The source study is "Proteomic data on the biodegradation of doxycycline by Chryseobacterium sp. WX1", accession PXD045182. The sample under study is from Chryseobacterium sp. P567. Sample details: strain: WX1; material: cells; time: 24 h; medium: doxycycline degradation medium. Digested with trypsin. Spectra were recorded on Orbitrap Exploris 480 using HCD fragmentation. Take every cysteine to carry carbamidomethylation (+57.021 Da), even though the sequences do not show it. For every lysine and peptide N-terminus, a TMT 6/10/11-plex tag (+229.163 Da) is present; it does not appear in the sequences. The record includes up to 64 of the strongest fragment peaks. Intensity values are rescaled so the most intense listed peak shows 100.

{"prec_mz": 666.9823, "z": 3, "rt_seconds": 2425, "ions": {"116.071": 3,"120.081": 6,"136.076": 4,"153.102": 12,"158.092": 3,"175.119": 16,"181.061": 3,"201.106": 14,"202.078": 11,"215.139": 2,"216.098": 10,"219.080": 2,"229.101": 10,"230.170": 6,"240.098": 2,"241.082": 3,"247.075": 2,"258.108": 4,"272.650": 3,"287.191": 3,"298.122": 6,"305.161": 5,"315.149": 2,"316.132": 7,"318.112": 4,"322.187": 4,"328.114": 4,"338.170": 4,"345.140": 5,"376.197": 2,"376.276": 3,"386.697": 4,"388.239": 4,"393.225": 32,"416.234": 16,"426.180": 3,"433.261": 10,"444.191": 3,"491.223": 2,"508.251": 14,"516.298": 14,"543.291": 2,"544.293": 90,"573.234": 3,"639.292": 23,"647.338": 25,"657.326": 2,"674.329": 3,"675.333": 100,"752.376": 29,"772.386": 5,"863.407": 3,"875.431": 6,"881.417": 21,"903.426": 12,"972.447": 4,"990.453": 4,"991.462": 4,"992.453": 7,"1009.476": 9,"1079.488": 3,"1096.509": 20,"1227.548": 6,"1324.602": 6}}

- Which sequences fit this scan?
  GEQMPMSQELMDAFR, 99%

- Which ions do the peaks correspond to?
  {"b(4)": 675.333, "b(3)": 544.293, "y(3)": 393.225, "y(6)": 752.376, "a(4)": 647.338, "y(5)": 639.292, "y(7)": 881.417, "y(9)": 1096.509, "b(2)": 416.234, "y(1)": 175.119, "int(MP-CO)": 201.106, "y(4)": 508.251, "a(3)": 516.298, "b(6)": 903.426, "int(SQ)": 216.098, "int(MP)": 229.101, "y(8)": 1009.476, "int(PMS)": 316.132, "y(8)-NH3": 992.453, "int(PMS-H2O)": 298.122, "y(11)": 1324.602, "y(10)": 1227.548, "immonium F": 120.081, "a(6)": 875.431, "intact tag": 230.170, "y(2)-NH3": 305.161, "int(SQE)": 345.140, "b(5)": 772.386, "y(2)": 322.187, "y(8)-H2O": 991.462, "b(7)": 990.453, "int(EQ)": 258.108, "a(2)": 388.239, "int(MDA)": 318.112, "b(7)-H2O": 972.447, "y(7)-H2O": 863.407, "int(PMSQ)": 444.191, "y(1)-NH3": 158.092, "y(9)-NH3": 1079.488, "b(1)": 287.191, "int(PMSQE)": 573.234, "y(3)-NH3": 376.197, "y(4)-NH3": 491.223, "int(MS)": 219.080, "b(4)-H2O": 657.326, "int(EQ-H2O)": 240.098, "int(MD)": 247.075}